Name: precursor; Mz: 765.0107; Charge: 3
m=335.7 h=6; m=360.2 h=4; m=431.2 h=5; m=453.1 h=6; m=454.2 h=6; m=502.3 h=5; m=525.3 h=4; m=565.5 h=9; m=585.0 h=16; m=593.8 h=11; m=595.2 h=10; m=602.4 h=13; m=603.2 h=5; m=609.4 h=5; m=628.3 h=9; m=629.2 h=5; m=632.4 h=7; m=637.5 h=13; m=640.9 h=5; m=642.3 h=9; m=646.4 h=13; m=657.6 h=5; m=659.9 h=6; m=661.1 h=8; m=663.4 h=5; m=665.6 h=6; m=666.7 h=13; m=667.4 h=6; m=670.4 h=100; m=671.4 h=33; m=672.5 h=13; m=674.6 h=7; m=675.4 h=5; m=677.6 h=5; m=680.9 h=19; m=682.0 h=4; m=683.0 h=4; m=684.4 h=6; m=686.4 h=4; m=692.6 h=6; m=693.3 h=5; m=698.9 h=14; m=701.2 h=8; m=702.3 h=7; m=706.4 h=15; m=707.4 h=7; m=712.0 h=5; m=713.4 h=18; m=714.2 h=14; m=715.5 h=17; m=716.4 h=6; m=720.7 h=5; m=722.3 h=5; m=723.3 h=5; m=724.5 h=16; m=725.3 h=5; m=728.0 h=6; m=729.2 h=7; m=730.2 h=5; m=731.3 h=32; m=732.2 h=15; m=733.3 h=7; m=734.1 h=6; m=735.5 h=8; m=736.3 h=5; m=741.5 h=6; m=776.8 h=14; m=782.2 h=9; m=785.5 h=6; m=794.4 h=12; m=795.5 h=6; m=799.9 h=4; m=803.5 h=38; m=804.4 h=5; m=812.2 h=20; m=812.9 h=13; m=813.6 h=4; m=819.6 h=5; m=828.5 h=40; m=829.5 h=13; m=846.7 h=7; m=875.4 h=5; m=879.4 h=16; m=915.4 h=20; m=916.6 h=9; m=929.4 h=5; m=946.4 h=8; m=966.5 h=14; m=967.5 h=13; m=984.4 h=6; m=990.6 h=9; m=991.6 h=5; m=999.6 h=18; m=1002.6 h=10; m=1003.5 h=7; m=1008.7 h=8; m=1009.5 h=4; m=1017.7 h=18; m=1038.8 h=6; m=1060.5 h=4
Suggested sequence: QMPNMESQNSGSSSSAPAAAAAAK
Match probability: 0.99
Bonds covered: 13 of 23
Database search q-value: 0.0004
Organism: Mesomycoplasma hyopneumoniae
Specificity: one end was not made by the enzyme
Stretches of unproven order: Q1-M2, P3-M5, S7-Q8, S10-S12, P17-A18, A21-K24
Peak identities: y4 at 360.2 | y5 at 431.2 | y6 at 502.3 | y8 at 670.4 | y9 at 741.5 | y10 at 828.5 | y11 at 915.4 | y12 at 1002.6 | y18^2 at 782.2 | y22^2 at 1017.7 | b5 at 602.4 | b6 at 731.3 | b8 at 946.4 | b9 at 1060.5 | b12^2 at 646.4 | b15^2 at 776.8 | b16^2 at 812.2 | b6-H2O at 713.4 | b12-H2O^2 at 637.5 | b13-H2O^2 at 680.9 | b16-H2O^2 at 803.5 | b14-H2O^2 or y9-NH3 at 724.5 | b5 13C at 603.2 | y8 13C at 671.4 | b6 13C at 732.2 | y10 13C at 829.5 | y11 13C at 916.6 | y12 13C at 1003.5

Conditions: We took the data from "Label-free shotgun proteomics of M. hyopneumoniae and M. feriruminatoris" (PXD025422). The study covers Mesomycoplasma hyopneumoniae 232 and Mycoplasma feriruminatoris. Whole-proteome label-free shotgun comparison of a slow-growing mycoplasma (M. hyopneumoniae) and a fast-growing one (M. feriruminatoris) to study proteome features linked to growth rate. Cells of each species were grown in their own medium, lysed with urea or SDS buffer, with two biological replicates per condition and species. Sample conditions: strain: 232; material: cells; medium: Hayflick medium without glucose with 0.5% sodium pyruvate; time: 48 h growth. The protease here was trypsin. Instrument used: LTQ Orbitrap Velos. Fragmentation used: CID. MS2 resolution: low (0.5 m/z tolerance).